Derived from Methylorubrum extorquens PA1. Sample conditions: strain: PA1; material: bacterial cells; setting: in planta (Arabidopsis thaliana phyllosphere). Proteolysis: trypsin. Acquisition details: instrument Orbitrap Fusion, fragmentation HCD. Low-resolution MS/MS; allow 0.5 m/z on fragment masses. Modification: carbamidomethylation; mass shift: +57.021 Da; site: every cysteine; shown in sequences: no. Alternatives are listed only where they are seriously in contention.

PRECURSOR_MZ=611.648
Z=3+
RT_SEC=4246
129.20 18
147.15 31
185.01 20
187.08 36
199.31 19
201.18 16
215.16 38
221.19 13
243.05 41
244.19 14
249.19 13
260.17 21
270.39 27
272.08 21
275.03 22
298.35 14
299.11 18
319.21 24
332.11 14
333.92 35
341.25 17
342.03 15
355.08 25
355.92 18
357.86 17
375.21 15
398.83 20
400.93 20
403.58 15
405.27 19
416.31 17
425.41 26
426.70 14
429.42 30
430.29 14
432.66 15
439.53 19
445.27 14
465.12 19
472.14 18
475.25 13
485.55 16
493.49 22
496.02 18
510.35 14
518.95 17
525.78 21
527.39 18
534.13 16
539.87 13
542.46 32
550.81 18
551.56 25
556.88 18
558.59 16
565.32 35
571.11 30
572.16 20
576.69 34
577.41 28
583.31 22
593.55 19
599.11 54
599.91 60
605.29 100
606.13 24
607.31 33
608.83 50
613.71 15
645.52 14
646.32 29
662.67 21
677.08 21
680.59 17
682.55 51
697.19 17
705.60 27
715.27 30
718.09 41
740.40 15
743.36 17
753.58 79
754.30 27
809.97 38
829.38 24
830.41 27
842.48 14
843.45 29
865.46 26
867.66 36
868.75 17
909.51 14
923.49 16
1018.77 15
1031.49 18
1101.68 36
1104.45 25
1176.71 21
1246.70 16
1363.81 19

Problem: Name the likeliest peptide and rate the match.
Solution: VDIAAFDPDKDGTIDLK
How sure: 99%

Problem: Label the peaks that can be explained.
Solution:
y1-H2O 129.20
y1 147.15
a2 187.08
b2 215.16
y2 260.17
y3 375.21
y8++ 445.27
y10++ 551.56
y11++ 608.83
y6 646.32
y12++ 682.55
y13++ 718.09
y14++ 753.58
y15++ 809.97
b8 829.38
y16++ 867.66
y10 1101.68
y12 1363.81

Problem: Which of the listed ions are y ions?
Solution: y1, y2, y3, y6, y8, y10, y11, y12, y13, y14, y15 and y16.

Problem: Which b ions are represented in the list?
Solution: b2 and b8.